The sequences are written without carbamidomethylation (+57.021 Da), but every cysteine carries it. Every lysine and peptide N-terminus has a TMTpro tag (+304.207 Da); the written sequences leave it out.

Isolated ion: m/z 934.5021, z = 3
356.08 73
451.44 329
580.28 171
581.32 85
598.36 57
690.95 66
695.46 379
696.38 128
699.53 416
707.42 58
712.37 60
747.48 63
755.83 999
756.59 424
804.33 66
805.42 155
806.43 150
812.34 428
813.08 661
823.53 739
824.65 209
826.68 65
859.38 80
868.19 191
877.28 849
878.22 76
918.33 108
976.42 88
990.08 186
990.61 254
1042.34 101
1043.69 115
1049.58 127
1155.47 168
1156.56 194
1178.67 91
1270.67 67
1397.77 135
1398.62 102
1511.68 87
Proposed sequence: CIEDGYINQLLEIIQDEK, secure
Modifications: only the fixed ones
Formula: C111[13C]14H203N25[15N]4O40S
Precursor mass error: +1.1 ppm
Bonds covered: 11 of 17
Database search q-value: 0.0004
Precursor neutral mass: 2800.484 Da
Order taken from the database: C1-E3, D4-Y6, N8-Q9
Explained peaks:
y(1)+	451.44
y(2)+	580.28
y(2)+ iso1	581.32
y(3)+	695.46
y(3)+ iso1	696.38
b(9)++	699.53
b(3)+	707.42
b(10)++	755.83
b(4)-H2O+	804.33
y(4)-H2O+ or b(4)-NH3+	805.42
b(11)++	812.34
y(4)+	823.53
y(4)+ iso1	824.65
b(12)-H2O++	868.19
b(12)++	877.28
b(14)++	990.08
b(6)+	1042.34
y(6)+	1049.58
b(7)+	1155.47
y(7)+	1178.67
b(9)+	1397.77
b(9)+ iso1	1398.62

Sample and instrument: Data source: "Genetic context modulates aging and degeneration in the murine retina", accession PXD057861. The sample under study is from Mus musculus. Conditions of this sample: material: retina; mixed conditions: nine mouse strains at 4, 12 and 18 months, both sexes, plus pooled carrier channel. The protein sample was treated with trypsin for digestion. Which instrument and fragmentation? Orbitrap Eclipse and CID. Fragment masses are of low resolution, good to about 0.5 m/z.